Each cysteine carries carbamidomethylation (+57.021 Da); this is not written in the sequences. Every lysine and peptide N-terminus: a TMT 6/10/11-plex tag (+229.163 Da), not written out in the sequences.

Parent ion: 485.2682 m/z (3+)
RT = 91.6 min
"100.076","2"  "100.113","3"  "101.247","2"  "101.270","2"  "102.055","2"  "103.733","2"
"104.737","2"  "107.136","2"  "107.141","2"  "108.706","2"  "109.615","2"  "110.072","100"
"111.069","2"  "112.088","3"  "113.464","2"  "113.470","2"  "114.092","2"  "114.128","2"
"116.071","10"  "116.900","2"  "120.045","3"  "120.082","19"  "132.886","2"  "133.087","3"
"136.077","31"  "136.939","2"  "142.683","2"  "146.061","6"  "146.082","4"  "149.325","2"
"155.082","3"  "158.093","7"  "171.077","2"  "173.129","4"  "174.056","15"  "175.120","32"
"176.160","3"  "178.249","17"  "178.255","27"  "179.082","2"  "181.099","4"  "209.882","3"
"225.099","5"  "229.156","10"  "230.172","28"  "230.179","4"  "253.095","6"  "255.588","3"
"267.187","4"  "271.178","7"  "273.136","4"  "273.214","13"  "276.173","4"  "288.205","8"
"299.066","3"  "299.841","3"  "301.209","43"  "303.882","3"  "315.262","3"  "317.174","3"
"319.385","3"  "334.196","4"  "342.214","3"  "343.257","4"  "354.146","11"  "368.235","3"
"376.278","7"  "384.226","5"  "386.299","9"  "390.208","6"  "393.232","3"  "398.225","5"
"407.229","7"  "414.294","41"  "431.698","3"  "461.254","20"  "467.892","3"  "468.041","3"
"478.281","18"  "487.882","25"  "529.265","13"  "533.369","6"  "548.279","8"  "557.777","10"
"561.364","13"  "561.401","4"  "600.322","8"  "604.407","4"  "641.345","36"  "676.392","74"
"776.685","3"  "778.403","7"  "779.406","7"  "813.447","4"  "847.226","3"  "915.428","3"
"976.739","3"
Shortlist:
1. ALFDHYW[+3.9949]IR (prob. 90%)
Calculated mass: 1452.7717 Da
Mass error: +7.6 ppm
Bonds covered: 8 of 8
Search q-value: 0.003
Source protein: TIGR02678 family protein (Dhaf_2034, B8FRF6)
Protein positions: 13-21
Taxon: Desulfitobacterium hafniense
Observed mass: 1452.783 Da
Stretches of unproven order: none
Assigned peaks: 175.12 = y1; 288.21 = y2; 478.28 = y3; 641.35 = y4; 778.40 = y5; 301.21 = b1; 414.29 = b2; 561.36 = b3; 676.39 = b4; 813.45 = b5; 407.23 = b5(2+); 158.09 = y1-17; 271.18 = y2-17; 461.25 = y3-17; 398.23 = b5-18(2+); 273.21 = a1; 386.30 = a2; 533.37 = a3; 225.10 = int DH-28; 253.10 = int DH; 354.15 = int YW[+3.9949]; 110.07 = immonium H; 112.09 = immonium R-17; 120.08 = immonium F; 136.08 = immonium Y; 230.17 = intact tag

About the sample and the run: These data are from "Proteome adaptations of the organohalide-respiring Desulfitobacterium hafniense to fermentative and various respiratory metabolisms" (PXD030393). The analysed material came from Desulfitobacterium hafniense DCB-2. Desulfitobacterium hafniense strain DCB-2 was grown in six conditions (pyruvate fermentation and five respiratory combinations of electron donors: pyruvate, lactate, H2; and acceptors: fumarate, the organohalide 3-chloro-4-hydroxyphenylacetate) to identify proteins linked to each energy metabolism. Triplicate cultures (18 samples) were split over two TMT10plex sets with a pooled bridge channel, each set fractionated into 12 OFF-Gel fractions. Enzyme: trypsin. Instrument: Orbitrap Fusion Lumos; fragmentation: HCD.